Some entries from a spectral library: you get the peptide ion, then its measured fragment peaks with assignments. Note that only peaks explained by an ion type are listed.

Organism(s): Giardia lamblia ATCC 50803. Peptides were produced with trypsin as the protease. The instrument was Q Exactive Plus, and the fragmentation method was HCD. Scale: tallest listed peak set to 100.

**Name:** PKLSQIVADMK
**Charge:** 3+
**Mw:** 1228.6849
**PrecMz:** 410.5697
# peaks
* 86.097	100 imm L/I
* 88.040	3 imm D
* 101.071	7 imm Q
* 104.053	10 imm M
* 129.102	30 y1-18
* 130.086	7 y1-17
* 147.113	15 y1
* 226.155	2 b2
* 278.153	16 y2
* 286.139	6 int(VAD)
* 464.217	10 y4
* 536.319	2 b5-18
* 554.328	3 b5
* 563.286	10 y5
* 667.414	4 b6
END
How sure: 99%

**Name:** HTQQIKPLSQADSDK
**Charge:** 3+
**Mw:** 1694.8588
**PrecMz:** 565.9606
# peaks
* 129.103	100 y1-18
* 130.087	12 y1-17
* 147.113	18 y1
* 183.149	19 int(PL-28)
* 200.103	4 int(QA)
* 201.124	4 int(LS)
* 211.144	8 int(PL)
* 216.098	4 int(SQ)
* 230.113	5 int(TQ)
* 239.114	26 b2
* 257.124	4 int(QQ)
* 262.139	5 y2
* 349.171	18 y3
* 358.173	8 int(TQQ)
* 367.172	4 b3
* 408.231	4 b7-18(2+)
* 417.237	4 b7(2+)
* 464.200	6 y4
* 471.255	5 int(TQQI)
* 473.778	4 b8(2+)
* 477.223	7 b4-18
* 480.736	23 y9(2+)
* 495.233	30 b4
* 535.238	10 y5
* 544.788	4 y10(2+)
* 559.958	26 precursor-18(3+)
* 580.321	14 a5
* 590.305	14 b5-18
* 608.316	38 b5
* 612.299	7 int(PLSQAD)
* 656.842	4 y12-17(2+)
* 663.294	4 y6
* 665.359	4 y12(2+)
* 718.401	6 b6-18
* 720.382	5 y13-18(2+)
* 720.875	6 y13-17(2+)
* 736.411	6 b6
* 750.327	36 y7
* 766.376	4 b14-18(2+)
* 775.390	4 b14(2+)
* 779.905	7 y14(2+)
* 863.411	12 y8
* 942.459	6 y9-18
* 960.465	70 y9
* 1088.560	6 y10
END
How sure: 99%